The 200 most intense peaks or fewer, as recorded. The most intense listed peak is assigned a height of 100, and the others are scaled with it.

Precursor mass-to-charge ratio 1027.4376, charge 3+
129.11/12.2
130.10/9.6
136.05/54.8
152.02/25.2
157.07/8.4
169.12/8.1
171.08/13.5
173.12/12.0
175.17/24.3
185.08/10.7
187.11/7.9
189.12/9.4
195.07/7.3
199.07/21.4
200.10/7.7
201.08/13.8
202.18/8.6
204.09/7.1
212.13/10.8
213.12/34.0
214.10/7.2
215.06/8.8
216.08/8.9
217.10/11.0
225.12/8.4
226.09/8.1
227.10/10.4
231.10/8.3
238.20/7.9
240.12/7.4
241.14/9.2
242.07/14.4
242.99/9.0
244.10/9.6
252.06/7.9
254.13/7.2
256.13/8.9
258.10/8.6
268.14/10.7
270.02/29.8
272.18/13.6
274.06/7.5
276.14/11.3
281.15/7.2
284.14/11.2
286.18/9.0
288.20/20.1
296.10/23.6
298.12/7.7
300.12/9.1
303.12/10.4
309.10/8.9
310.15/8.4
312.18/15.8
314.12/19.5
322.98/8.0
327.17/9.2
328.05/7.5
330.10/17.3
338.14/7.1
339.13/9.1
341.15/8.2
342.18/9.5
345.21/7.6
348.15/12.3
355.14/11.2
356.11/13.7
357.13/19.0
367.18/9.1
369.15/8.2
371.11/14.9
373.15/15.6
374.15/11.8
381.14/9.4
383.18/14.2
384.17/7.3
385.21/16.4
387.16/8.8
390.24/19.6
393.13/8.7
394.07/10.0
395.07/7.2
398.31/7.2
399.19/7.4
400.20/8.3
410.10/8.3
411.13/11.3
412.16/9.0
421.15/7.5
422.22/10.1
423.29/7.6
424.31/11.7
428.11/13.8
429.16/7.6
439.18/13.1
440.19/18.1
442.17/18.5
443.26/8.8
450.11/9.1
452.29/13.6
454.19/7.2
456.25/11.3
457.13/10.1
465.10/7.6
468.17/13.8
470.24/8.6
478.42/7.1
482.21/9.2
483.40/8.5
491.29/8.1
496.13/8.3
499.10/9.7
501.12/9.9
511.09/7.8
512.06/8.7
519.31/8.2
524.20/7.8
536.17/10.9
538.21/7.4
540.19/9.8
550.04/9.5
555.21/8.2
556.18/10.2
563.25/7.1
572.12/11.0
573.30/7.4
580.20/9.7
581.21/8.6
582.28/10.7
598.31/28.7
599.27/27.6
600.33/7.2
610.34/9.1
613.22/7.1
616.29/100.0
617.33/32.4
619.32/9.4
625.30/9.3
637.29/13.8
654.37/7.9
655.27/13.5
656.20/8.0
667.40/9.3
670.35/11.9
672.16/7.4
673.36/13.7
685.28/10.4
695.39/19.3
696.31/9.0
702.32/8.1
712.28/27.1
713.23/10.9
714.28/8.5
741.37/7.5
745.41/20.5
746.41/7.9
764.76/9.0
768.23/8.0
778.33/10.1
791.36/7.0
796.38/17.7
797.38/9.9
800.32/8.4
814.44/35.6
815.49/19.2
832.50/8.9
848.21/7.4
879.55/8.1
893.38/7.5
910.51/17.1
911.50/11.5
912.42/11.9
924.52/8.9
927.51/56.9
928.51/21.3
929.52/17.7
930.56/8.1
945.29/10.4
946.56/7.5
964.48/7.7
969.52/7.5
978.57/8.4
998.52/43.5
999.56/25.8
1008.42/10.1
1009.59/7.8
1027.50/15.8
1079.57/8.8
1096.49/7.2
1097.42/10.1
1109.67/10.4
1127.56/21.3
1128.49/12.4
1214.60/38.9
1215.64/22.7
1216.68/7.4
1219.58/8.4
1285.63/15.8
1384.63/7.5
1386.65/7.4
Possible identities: none found

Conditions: Origin (species): Mus musculus. The peptides were measured on Orbitrap Fusion Lumos. Fragment masses are of low resolution, good to about 0.5 m/z.